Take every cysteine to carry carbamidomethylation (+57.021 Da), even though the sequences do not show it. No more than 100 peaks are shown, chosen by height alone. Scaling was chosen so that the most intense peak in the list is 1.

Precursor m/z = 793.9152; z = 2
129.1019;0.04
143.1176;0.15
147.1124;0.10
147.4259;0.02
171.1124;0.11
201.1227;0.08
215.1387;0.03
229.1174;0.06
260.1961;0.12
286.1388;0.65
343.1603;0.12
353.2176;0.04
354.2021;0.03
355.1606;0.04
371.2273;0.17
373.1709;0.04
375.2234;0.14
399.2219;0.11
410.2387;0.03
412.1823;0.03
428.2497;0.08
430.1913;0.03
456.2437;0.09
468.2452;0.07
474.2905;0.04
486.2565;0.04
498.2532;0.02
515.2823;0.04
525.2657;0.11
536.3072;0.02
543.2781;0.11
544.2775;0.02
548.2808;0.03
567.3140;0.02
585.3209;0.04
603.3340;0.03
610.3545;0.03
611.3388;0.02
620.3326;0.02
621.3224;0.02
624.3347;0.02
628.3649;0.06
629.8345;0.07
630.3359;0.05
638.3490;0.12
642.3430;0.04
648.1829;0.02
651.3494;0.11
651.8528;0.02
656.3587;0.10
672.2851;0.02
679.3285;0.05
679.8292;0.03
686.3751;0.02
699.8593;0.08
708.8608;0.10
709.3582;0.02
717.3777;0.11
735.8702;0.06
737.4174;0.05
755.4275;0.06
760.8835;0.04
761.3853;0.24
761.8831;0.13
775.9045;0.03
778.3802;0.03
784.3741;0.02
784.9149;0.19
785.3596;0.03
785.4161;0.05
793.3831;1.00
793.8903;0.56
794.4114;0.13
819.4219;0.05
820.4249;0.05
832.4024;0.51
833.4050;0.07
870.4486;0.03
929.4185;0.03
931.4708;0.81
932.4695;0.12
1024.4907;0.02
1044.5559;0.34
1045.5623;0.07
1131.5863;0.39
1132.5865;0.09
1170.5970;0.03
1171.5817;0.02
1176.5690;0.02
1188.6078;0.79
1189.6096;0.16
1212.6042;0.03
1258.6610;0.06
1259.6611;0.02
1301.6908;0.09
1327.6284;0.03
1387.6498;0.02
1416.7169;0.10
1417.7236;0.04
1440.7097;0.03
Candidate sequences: {"GIDLGSLVDNEVDLK": "99%"}
Modified residues: none; Formula: C68H115N17O26; Monoisotopic mass: 1585.8199 Da; Error: -2.6 ppm; Share of listed intensity explained: 68%; Backbone bonds with an ion: 13 of 14; Measured neutral mass: 1585.816 Da; Residues whose order the peaks leave open: G1-I2
Interpreted peaks: y8 = 931.4708, y11 = 1188.6078, b3 = 286.1388, y7 = 832.4024, y10 = 1131.5863, y9 = 1044.5559, precursor-H2O^2 = 784.9149, a4 = 371.2273, y11 M+1 = 1189.6096, a2 = 143.1176, y3 = 375.2234, internal-NEV = 343.1603, y8 M+1 = 932.4695, b7-H2O = 638.3490, y2 = 260.1961, b4 = 399.2219, b6 = 543.2781, y6 = 717.3777, y12^2 = 651.3494, b6-H2O = 525.2657, b2 = 171.1124, y1 = 147.1124, b7 = 656.3587, y13^2 = 708.8608, y13 = 1416.7169, y12 = 1301.6908, b5 = 456.2437, y10 M+1 = 1132.5865, y13-H2O^2 = 699.8593, a5 = 428.2497, internal-SL = 201.1227, y9 M+1 = 1045.5623, y7 M+1 = 833.4050, b8 = 755.4275, internal-ID = 229.1174, a7 = 628.3649, precursor-H2O^2 M+1 = 785.4161, b8-H2O = 737.4174, y5-H2O = 585.3209, a6 = 515.2823, y4 = 474.2905, y13 M+1 = 1417.7236, internal-DLGS = 373.1709, y12-H2O^2 = 642.3430, y1-H2O = 129.1019, y5 = 603.3340, b13 = 1327.6284, b9 = 870.4486, y11-H2O = 1170.5970, b14 = 1440.7097, b12 = 1212.6042, y13^2 M+1 = 709.3582, y11-NH3 = 1171.5817, y12^2 M+1 = 651.8528, b6 M+1 = 544.2775

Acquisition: Conditions of this sample: run type: standard. Fragmentation type: HCD. The sample consists of synthetic peptides.